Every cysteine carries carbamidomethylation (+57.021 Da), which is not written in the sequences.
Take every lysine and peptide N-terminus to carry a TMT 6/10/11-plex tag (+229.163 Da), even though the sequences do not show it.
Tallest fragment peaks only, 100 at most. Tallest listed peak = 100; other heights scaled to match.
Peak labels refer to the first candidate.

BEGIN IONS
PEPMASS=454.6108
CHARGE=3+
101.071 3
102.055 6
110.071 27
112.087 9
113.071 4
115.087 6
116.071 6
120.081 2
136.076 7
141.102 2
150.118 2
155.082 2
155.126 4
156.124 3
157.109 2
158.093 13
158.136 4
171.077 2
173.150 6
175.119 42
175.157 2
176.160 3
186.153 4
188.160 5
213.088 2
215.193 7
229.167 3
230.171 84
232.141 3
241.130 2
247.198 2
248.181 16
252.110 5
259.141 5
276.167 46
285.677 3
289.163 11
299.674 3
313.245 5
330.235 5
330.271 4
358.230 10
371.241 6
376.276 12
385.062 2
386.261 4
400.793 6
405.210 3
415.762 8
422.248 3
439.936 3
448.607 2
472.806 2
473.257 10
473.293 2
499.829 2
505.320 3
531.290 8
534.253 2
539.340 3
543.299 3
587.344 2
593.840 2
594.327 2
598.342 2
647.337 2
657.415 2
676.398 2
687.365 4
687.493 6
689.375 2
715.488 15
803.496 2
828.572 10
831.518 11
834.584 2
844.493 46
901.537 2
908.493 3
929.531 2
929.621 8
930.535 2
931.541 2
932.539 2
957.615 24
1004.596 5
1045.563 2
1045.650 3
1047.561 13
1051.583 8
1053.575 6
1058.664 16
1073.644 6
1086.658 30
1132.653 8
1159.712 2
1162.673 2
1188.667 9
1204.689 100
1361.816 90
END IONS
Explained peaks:
175.12 y1 +R
276.17 y2 +T
405.21 y3 +E
534.25 y4 +E
647.34 y5 +I
1004.60 y6 +K
358.23 b1 +Q
715.49 b2 +K
828.57 b3 +I
957.62 b4 +E
1086.66 b5 +E
157.11 y1-H2O
158.09 y1-NH3
259.14 y2-NH3
330.24 a1
687.49 a2
929.62 a4
1058.66 a5
448.61 precursor-H2O+++
1361.82 precursor
101.07 Imm-Q
102.06 Imm-E
112.09 Imm-R-NH3
230.17 whole tag
Call: QKIEETR, confident, 99%
Modifications: only the fixed ones | Precursor mass error: +1.9 ppm | Matched intensity: 48% | Backbone bonds with an ion: 6 of 6 | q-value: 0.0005 | Source protein: Nucleolar protein 10 (NOL10, Q9BSC4) | Neutral mass: 1360.811 Da

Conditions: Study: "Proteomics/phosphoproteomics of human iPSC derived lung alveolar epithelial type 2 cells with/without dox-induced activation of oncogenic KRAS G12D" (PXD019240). Biological source: Homo sapiens. Conditions of this sample: strain: iPSC line with NKX2-1 GFP and SFTPC tdTomato reporters; material: iPSC-derived alveolar epithelial type 2 cells; genotype: doxycycline-inducible KRAS G12D in AAVS1; extract: whole proteome; tmt mix: doxycycline vs vehicle. The digestion used trypsin. Mass spectrometer used: Q Exactive HF-X. The software merged each recognised isotope cluster into one peak at charge 1.